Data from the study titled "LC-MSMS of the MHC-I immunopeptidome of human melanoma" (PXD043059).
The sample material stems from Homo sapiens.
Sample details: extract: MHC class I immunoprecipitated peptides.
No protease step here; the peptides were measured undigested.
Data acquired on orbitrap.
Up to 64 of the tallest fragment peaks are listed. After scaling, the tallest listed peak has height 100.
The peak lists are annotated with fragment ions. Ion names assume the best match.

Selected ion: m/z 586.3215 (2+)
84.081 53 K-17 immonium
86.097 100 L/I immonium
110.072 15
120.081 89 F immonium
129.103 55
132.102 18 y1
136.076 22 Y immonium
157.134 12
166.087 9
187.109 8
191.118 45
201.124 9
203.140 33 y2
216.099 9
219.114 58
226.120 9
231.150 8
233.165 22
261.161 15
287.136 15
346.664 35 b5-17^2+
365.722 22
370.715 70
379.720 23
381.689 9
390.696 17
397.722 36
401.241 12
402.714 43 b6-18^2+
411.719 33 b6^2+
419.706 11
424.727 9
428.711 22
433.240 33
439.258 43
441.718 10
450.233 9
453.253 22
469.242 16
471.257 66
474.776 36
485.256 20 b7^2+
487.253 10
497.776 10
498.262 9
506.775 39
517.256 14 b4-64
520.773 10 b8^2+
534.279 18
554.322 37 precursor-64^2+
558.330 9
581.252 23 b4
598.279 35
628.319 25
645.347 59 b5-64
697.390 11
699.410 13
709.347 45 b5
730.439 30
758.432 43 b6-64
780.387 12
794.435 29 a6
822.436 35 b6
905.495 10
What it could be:
#1 RM(ox)YNKIFAI	98%
PTMs: oxidation on M2 | Precursor mass error: +5.5 ppm | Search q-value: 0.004 | Protein's organism: Homo sapiens